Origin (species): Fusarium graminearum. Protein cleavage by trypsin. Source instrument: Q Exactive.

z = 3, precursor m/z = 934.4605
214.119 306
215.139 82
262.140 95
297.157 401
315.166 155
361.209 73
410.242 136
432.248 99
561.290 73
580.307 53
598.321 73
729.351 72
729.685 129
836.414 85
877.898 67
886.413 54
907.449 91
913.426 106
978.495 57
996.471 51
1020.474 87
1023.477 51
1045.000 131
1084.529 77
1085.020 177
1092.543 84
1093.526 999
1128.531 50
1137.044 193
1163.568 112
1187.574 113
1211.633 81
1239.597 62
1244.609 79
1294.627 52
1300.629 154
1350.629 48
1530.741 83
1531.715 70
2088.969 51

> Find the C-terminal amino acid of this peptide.
Lysine, written K.

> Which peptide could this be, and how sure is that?
NVTLTSPPSSSSLTEHANAAFQEAVDK
ID confidence: firm

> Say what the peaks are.
1093.526 (y21++) | 297.157 (b3-H2O+) | 214.119 (b2+) | 1137.044 (y22++) | 1085.020 (y21-NH3++) | 315.166 (b3+) | 1300.629 (y12+) | 410.242 (b4-H2O+) | 1045.000 (y20++) | 1187.574 (y23++) | 1163.568 (y11+) | 432.248 (y4+) | 262.140 (y2+) | 907.449 (y8+) | 836.414 (y7+) | 1092.543 (y10+) | 1530.741 (y14+) | 215.139 (internal-TL) | 1084.529 (y21-H2O++) | 561.290 (y5+) | 598.321 (b6-H2O+) | 361.209 (y3+) | 978.495 (y9+) | 1294.627 (y25++) | 996.471 (y19++) | 2088.969 (y20+) | 1128.531 (y22-NH3++)

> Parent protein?
Nudix hydrolase domain-containing protein (MDCFG202_LOCUS518549, A0A9N8WYL8, Gibberella zeae), residues 498 to 524; it is shared, with other genes numbering 1.